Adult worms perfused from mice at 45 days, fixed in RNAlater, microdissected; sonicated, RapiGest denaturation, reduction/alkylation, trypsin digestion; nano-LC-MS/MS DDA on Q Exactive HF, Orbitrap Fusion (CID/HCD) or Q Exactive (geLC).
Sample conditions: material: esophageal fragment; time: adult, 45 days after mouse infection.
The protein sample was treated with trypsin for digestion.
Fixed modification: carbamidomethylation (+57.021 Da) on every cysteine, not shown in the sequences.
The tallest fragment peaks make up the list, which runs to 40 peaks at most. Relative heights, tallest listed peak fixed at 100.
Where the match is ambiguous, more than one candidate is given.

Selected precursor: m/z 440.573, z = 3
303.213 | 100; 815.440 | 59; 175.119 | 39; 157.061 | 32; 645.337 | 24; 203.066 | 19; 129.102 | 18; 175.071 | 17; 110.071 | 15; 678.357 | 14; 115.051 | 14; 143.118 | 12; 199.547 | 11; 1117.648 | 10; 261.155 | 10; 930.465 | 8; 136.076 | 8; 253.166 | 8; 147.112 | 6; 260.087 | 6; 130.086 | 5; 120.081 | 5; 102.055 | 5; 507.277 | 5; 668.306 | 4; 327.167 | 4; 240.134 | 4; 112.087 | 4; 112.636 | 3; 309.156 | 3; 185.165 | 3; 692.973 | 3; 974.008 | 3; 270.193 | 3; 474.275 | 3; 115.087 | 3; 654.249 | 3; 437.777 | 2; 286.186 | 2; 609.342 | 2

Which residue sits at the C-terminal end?
R, arginine.

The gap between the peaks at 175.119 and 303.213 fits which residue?
Subtraction gives 128.094, which matches the residue mass of lysine (K) (128.095).

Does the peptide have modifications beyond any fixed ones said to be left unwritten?
None.

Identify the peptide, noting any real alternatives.
SDGIIRPYDKR [0.99]

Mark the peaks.
immonium R-NH3 at 112.087, immonium Y at 136.076, a2 at 175.071, y1 at 175.119, b2 at 203.066, b3 at 260.087, internal-IR at 270.193, y2-NH3 at 286.186, y2 at 303.213, y7²⁺ at 474.275, y5 at 678.357, y9 at 1117.648

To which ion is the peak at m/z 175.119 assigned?
The ion y1 gives the peak at m/z 175.119; it corresponds to the last residue (R), charge 1+.

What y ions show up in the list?
y1, y2, y5, y7 and y9.